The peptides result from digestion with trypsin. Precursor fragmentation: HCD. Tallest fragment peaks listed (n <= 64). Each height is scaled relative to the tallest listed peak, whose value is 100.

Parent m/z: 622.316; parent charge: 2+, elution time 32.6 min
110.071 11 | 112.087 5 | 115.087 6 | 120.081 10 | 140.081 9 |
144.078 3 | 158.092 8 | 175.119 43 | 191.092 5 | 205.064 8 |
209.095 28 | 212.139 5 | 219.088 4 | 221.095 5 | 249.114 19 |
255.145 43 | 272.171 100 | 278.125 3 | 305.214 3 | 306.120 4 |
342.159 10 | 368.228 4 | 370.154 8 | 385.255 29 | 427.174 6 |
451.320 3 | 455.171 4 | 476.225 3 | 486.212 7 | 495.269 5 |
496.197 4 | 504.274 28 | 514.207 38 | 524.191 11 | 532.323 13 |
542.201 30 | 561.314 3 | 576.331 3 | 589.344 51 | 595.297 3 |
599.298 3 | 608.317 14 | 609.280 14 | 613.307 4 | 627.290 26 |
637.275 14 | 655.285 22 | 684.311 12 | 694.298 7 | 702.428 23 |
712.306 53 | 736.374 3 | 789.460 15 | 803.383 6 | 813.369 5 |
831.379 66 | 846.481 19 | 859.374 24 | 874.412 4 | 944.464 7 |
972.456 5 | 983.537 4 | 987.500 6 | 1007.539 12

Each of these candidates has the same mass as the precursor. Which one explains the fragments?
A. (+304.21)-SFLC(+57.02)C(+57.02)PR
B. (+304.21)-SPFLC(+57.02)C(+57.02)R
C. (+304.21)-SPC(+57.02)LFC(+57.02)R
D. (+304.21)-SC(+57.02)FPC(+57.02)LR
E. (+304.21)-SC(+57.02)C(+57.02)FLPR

Candidate E.

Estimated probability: 85%
Peak annotations: y1 at 175.119, y2 at 272.171, y3 at 385.255, y4 at 532.323, b3 at 712.306, b4 at 859.374, b5 at 972.456, y1-NH3 at 158.092, y2-NH3 at 255.145, y3-NH3 at 368.228, b3-H2O at 694.298, a3 at 684.311, a4 at 831.379, a5 at 944.464, precursor-H2O²⁺ at 613.307, Imm-R-NH3 at 112.087, Imm-F at 120.081, intact tag at 305.214